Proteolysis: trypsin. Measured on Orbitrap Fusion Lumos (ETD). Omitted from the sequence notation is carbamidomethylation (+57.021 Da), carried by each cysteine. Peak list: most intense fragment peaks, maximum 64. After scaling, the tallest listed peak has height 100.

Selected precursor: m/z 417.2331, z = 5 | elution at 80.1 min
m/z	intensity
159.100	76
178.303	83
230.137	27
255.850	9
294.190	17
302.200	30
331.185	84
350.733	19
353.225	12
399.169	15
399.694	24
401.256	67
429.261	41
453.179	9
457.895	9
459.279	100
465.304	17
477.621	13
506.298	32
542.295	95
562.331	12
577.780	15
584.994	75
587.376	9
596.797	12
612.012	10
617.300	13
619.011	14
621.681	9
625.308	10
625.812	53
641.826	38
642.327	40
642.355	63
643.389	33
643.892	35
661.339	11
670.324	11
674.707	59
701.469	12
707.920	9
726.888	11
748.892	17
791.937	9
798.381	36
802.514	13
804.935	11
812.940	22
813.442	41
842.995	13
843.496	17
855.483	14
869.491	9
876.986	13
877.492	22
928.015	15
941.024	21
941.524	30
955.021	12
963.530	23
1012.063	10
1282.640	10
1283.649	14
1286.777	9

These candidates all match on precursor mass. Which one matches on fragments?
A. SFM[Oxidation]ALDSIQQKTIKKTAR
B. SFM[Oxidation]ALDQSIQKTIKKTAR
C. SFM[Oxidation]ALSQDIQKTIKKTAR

Choose C, SFM[Oxidation]ALSQDIQKTIKKTAR. Matched c and z fragment ions: 21 for A, 21 for B and 25 for C.

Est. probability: 99%
Assignments: z1+ (159.100), z2+ (230.137), z5++ (294.190), z3+ (331.185), z6++ (350.733), z9+++ (353.225), c3+ (399.169), z7++ (401.256), z11+++ (429.261), z4+ (459.279), z8++ (465.304), c14+++ (542.295), z15+++ (562.331), c15+++ (584.994), z5+ (587.376), c11++ (641.826), c11++ iso1 (642.327), c17+++ (642.355), z11++ (643.389), z11++ iso1 (643.892), c6+ (670.324), z6+H+ (701.469), c13++ (748.892), c7+ (798.381), z7+H+ (802.514), c14++ (812.940), c14++ iso1 (813.442), z15++ (842.995), z15++ iso1 (843.496), c15++ (876.986), c15++ iso1 (877.492), c11+ (1282.640), c11+ iso1 (1283.649), z11+H+ (1286.777)